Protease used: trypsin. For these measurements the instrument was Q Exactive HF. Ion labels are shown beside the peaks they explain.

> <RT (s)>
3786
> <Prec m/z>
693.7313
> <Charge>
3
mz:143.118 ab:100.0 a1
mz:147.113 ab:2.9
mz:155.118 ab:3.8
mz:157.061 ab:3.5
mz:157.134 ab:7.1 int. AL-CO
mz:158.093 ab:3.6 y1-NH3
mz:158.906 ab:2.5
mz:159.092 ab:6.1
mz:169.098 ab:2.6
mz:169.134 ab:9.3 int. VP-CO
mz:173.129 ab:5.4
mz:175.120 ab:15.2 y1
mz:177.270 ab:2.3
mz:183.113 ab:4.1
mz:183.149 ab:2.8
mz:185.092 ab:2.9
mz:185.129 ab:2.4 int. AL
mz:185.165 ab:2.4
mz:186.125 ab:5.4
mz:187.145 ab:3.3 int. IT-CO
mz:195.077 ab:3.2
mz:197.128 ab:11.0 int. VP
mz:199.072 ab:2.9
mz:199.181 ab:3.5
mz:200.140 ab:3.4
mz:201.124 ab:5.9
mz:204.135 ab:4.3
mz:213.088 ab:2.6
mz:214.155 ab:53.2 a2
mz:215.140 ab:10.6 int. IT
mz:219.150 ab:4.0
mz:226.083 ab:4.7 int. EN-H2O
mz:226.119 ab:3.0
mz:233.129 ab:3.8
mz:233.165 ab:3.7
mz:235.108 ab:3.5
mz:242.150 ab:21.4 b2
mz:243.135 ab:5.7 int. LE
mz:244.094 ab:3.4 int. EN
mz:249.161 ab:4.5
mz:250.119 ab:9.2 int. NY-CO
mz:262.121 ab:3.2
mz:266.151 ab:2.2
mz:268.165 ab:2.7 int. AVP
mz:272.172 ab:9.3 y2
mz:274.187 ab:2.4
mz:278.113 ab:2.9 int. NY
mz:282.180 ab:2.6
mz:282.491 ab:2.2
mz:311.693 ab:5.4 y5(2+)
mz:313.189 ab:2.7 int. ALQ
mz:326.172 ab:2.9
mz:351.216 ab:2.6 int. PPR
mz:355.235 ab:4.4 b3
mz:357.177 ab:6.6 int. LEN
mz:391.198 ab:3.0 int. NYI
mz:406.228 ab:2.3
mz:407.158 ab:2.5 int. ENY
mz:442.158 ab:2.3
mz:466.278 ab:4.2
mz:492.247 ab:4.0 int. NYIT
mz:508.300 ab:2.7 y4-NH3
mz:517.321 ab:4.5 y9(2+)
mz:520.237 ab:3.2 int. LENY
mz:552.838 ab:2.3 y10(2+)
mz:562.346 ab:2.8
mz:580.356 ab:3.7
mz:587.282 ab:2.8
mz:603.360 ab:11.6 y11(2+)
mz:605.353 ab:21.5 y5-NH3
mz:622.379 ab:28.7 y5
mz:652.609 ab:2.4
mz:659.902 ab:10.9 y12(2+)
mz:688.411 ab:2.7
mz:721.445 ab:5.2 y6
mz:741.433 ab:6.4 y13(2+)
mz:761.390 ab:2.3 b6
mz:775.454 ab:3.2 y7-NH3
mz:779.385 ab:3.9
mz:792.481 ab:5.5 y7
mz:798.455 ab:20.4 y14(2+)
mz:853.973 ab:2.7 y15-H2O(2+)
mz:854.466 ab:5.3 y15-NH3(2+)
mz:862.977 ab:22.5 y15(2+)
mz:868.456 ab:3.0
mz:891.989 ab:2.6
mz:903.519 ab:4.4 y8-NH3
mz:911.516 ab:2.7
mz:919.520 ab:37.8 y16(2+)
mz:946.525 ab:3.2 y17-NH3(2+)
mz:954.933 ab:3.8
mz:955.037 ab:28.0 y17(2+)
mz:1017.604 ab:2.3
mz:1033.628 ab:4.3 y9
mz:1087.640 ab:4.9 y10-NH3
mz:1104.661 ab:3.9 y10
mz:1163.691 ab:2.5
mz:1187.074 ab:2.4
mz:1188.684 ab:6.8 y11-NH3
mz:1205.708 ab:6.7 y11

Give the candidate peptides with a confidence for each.
1. (cam)-LALENYITALQAVPPRPR | very likely